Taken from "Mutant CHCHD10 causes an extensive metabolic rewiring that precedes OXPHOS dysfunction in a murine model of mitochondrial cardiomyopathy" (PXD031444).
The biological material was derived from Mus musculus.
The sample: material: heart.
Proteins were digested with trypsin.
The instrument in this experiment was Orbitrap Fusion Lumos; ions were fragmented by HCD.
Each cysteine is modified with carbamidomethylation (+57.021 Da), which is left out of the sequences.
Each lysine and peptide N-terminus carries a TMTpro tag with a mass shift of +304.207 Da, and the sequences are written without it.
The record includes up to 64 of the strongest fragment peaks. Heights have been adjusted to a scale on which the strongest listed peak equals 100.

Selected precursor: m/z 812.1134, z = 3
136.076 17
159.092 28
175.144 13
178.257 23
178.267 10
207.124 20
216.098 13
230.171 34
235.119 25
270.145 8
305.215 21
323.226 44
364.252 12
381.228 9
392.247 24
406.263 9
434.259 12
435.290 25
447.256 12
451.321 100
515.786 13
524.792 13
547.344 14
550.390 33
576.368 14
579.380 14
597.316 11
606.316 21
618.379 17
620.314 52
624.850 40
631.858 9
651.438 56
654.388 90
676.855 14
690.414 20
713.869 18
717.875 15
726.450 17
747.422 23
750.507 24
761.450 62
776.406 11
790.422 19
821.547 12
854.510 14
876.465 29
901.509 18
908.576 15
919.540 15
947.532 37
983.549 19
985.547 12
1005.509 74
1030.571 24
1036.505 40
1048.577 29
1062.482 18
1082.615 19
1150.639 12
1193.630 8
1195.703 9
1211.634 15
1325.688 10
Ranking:
  ELAEEEPHLVEQFQK: 99%
Mods: only the fixed ones
Monoisotopic mass: 2433.3037 Da
Precursor mass error: +6.0 ppm
Explained intensity: 32%
Bond coverage: 13 of 14
Source protein: Peroxisomal biogenesis factor 19 (Pex19, Q8VCI5)
Protein positions: 93-107
Organism: Mus musculus
Measured neutral mass: 2433.318 Da
Order taken from the database: P7-H8
Fragment annotation:
* 451.321 = y1
* 579.380 = y2
* 726.450 = y3
* 854.510 = y4
* 983.549 = y5
* 1082.615 = y6
* 1195.703 = y7
* 606.316 = y12^3
* 434.259 = b1
* 547.344 = b2
* 618.379 = b3
* 747.422 = b4
* 876.465 = b5
* 1005.509 = b6
* 620.314 = b8^2
* 676.855 = b9^2
* 406.263 = a1
* 305.215 = intact tag
Looks chimeric with: TVAGGAWTYNTTSAVTVK, 3+, precursor 812.45. Ions: y2 550.390, b3 576.368, y3 651.438, b5 690.414, y4 750.507, b6 761.450, y5 821.547, y6 908.576, b7 947.532, b8 1048.577, b9 1211.634, b10 1325.688